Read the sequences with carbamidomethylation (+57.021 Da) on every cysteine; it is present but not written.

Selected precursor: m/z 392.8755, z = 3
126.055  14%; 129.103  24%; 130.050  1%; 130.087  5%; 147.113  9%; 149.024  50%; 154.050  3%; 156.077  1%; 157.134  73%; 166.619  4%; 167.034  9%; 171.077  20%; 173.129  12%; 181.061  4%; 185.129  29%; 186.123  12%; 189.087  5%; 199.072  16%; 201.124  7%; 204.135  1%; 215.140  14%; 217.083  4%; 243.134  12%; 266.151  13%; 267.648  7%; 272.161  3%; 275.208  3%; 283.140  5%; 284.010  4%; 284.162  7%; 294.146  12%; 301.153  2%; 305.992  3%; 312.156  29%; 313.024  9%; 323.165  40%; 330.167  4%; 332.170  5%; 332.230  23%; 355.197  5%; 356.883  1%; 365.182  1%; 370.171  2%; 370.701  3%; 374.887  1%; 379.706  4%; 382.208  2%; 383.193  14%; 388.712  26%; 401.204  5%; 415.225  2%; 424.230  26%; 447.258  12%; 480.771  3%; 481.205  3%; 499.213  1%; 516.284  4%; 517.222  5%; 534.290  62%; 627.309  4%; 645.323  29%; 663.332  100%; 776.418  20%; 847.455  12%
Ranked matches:
* Q(deam)SLAIESDGKK (0.99)
PTMs: deamidation on Q1 | Elemental formula: C49H85N13O20 | Monoisotopic mass: 1175.6034 Da | Mass error: +1.1 ppm | Explained intensity: 78% | Bond coverage: 9 of 10 | Protein: Phosphatidylcholine transfer protein (PCTP, Q9UKL6) | Location: 157-167 | Stretches of unproven order: Q1-S2
What each peak is:
126.055  14% [?]; 129.103  24% [y(1)-H2O]; 130.050  1% [?]; 130.087  5% [y(1)-NH3]; 147.113  9% [y(1)]; 149.024  50% [?]; 154.050  3% [?]; 156.077  1% [?]; 157.134  73% [int. LA-CO]; 166.619  4% [y(3)++]; 167.034  9% [?]; 171.077  20% [?]; 173.129  12% [int. SL-CO]; 181.061  4% [?]; 185.129  29% [int. LA]; 186.123  12% [int. GK]; 189.087  5% [a(2)]; 199.072  16% [b(2)-H2O]; 201.124  7% [int. SL]; 204.135  1% [?]; 215.140  14% [int. IE-CO]; 217.083  4% [b(2)]; 243.134  12% [int. IE]; 266.151  13% [?]; 267.648  7% [y(5)++]; 272.161  3% [int. SLA]; 275.208  3% [y(2)]; 283.140  5% [?]; 284.010  4% [?]; 284.162  7% [?]; 294.146  12% [?]; 301.153  2% [int. DGK]; 305.992  3% [?]; 312.156  29% [b(3)-H2O]; 313.024  9% [?]; 323.165  40% [y(6)-H2O++]; 330.167  4% [b(3)]; 332.170  5% [y(6)++]; 332.230  23% [y(3)]; 355.197  5% [?]; 356.883  1% [?]; 365.182  1% [?]; 370.171  2% [?]; 370.701  3% [?]; 374.887  1% [?]; 379.706  4% [y(7)-H2O++]; 382.208  2% [?]; 383.193  14% [b(4)-H2O]; 388.712  26% [y(7)++]; 401.204  5% [b(4)]; 415.225  2% [y(8)-H2O++]; 424.230  26% [y(8)++]; 447.258  12% [y(4)]; 480.771  3% [y(9)++]; 481.205  3% [?]; 499.213  1% [?]; 516.284  4% [y(5)-H2O]; 517.222  5% [?]; 534.290  62% [y(5)]; 627.309  4% [?]; 645.323  29% [y(6)-H2O]; 663.332  100% [y(6)]; 776.418  20% [y(7)]; 847.455  12% [y(8)]

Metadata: Sample from Homo sapiens. The protease here was trypsin. Precursors were fragmented using HCD.